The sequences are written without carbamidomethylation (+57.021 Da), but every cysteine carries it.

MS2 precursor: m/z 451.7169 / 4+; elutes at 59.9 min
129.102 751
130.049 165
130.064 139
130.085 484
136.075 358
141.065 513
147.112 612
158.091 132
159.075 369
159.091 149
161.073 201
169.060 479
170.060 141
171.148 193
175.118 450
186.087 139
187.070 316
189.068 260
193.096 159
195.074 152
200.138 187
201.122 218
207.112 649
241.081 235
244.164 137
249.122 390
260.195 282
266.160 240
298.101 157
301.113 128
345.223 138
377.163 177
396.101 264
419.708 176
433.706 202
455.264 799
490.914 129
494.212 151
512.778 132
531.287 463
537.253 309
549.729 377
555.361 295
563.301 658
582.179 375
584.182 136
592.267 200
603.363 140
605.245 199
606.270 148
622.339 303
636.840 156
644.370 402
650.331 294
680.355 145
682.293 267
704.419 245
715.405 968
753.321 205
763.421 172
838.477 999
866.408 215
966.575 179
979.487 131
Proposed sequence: EGEESFTDHRENILK
Confidence: 0.99
Other candidates: none in contention
PTMs: none; Monoisotopic mass: 1802.8435 Da; Precursor mass error: -2.8 ppm; Explained intensity: 31%; Bonds covered: 9 of 14; From protein: TLN (MEDL_3170, A0A8S3PY79); Position in protein: 391-405; Order not shown by the fragments: E1-G2, H9-E11, N12-I13
Matched peaks: 147.112 y1 | 260.195 y2 | 244.164 y4(2+) | 455.264 y7(2+) | 512.778 y8(2+) | 563.301 y9(2+) | 636.840 y10(2+) | 680.355 y11(2+) | 187.070 b2 | 129.102 y1-H2O | 130.085 y1-NH3 | 169.060 b2-H2O | 298.101 b3-H2O | 159.075 a2 | 537.253 internal-HREN

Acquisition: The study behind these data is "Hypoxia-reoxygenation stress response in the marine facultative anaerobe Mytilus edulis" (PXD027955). Taxon: Mytilus edulis. Sample details: material: digestive gland mitochondria; extract: phosphoprotein enrichment; treatment: normoxic control. Proteolysis: trypsin. The mass spectrometer used for acquisition was Q Exactive.